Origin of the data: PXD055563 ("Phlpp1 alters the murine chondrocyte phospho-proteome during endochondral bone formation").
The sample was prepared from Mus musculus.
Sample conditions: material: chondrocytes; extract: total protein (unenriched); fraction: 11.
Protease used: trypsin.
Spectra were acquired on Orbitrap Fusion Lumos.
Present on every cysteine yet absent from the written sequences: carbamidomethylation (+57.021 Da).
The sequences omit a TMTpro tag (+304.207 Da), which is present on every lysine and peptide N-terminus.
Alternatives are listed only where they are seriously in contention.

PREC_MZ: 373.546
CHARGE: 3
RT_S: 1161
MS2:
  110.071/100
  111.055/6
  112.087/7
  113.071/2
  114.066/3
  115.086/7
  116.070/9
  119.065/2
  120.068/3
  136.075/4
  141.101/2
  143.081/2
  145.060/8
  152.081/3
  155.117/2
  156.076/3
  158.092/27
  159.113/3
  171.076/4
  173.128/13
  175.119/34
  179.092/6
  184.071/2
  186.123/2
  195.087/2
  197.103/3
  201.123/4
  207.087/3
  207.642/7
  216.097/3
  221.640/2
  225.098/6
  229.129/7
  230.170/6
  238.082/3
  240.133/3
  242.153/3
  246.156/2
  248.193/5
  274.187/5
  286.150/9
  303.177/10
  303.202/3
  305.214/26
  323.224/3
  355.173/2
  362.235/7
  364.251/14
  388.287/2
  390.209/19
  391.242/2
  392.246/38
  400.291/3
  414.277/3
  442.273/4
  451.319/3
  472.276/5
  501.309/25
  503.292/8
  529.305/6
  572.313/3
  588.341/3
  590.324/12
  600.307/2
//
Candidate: SHSLSGAR (confidence 0.99)
Theoretical neutral mass: 1117.6165 Da; Share of listed intensity explained: 73%; Cleavages seen: 7 of 7; Protein match: Transmembrane protein 184B (Tmem184b, Q8BG09); Organism: Mus musculus; Stretches of unproven order: none
Fragment matches: 175.119 [y(1)]; 246.156 [y(2)]; 303.177 [y(3)]; 390.209 [y(4)]; 503.292 [y(5)]; 590.324 [y(6)]; 392.246 [b(1)]; 529.305 [b(2)]; 158.092 [y(1)-NH3]; 229.129 [y(2)-NH3]; 286.150 [y(3)-NH3]; 572.313 [y(6)-H2O]; 364.251 [a(1)]; 501.309 [a(2)]; 588.341 [a(3)]; 145.060 [int SG]; 173.128 [int SL-CO]; 197.103 [int HS-CO]; 201.123 [int SL]; 207.087 [int HS-H2O]; 216.097 [int SGA]; 225.098 [int HS]; 110.071 [Imm-H]; 112.087 [Imm-R-NH3]; 305.214 [tag ion]